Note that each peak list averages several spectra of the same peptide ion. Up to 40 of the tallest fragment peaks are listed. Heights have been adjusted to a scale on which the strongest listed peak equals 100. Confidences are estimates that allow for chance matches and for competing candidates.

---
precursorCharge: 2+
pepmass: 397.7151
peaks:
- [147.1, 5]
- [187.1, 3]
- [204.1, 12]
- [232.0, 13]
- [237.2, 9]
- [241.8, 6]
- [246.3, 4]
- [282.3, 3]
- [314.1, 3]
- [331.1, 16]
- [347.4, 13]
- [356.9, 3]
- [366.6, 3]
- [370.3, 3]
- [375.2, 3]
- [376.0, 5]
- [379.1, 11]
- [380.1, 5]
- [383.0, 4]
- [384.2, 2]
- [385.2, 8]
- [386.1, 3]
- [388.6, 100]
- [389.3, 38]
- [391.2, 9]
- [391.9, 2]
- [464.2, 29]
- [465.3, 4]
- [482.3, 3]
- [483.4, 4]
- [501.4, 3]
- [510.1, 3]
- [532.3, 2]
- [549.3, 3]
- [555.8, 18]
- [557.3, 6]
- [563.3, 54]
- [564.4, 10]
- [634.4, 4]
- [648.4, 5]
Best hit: C[Carbamidomethyl]AVAFVK (prob. 99%)
Mods: carbamidomethylation on C1
Matched intensity: 61%
Bonds covered: 5 of 6
Organism: Schizosaccharomyces pombe
Order not fixed by the main ion series: A4-F5
Fragment assignments: {"147.1": "y1", "246.3": "y2", "464.2": "y4", "563.3": "y5", "282.3": "y5++", "634.4": "y6", "232.0": "b2", "331.1": "b3", "549.3": "b5", "648.4": "b6", "375.2": "y3-H2O", "204.1": "a2", "388.6": "precursor-H2O++", "465.3": "y4 M+1", "564.4": "y5 M+1"}

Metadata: The sample material stems from Schizosaccharomyces pombe. Precursors were fragmented using CID. Fragment masses are of low resolution, good to about 0.5 m/z.